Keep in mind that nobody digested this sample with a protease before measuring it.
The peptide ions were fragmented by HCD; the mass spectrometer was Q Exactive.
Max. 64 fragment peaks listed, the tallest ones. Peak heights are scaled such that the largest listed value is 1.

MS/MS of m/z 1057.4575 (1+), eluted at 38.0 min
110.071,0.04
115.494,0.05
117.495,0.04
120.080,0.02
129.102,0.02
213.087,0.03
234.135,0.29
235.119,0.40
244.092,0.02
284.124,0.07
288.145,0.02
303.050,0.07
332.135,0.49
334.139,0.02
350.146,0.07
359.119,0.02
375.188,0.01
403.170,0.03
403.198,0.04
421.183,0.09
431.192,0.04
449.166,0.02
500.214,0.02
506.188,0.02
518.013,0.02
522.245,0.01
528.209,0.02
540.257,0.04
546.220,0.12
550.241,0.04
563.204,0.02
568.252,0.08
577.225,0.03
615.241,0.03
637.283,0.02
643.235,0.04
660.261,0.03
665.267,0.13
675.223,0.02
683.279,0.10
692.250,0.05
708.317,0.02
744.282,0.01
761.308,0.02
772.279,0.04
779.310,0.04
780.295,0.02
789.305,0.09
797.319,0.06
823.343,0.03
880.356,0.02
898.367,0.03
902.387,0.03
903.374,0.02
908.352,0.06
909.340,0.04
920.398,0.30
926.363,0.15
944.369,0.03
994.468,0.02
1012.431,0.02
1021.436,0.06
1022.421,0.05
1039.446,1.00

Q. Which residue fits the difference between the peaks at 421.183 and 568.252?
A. The difference is 147.069, which corresponds to phenylalanine (F), residue mass 147.068.

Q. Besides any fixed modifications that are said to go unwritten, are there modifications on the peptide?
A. No.

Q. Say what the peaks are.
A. immonium H 110.07 | immonium F 120.08 | int PD 213.09 | b2 235.12 | int NE 244.09 | int PDA 284.12 | int DAF 334.14 | b3 350.15 | int DNE 359.12 | y3 375.19 | b4-H2O 403.17 | b4 421.18 | int PDAF 431.19 | int DAFD 449.17 | int FDNE 506.19 | a5 540.26 | int PDAFD 546.22 | b5-H2O 550.24 | b5 568.25 | y5 637.28 | int PDAFDN 660.26 | b6-H2O 665.27 | b6 683.28 | y6 708.32 | b7-H2O 779.31 | b7-NH3 780.30 | b7 797.32 | y7 823.34 | a8 898.37 | y8-H2O 902.39 | y8-NH3 903.37 | b8-H2O 908.35 | b8-NH3 909.34 | y8 920.40 | b8 926.36 | prec-H2O 1039.45

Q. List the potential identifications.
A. HPDAFDNEL
Confidence: high, 99%

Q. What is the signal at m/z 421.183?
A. m/z 421.183 corresponds to b4, i.e. the first 4 residues (HPDA), charge 1+.

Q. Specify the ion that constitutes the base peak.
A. m/z 1039.446 represents prec-H2O, namely the whole peptide after loss of water.

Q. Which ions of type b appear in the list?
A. b2, b3, b4, b5, b6, b7 and b8.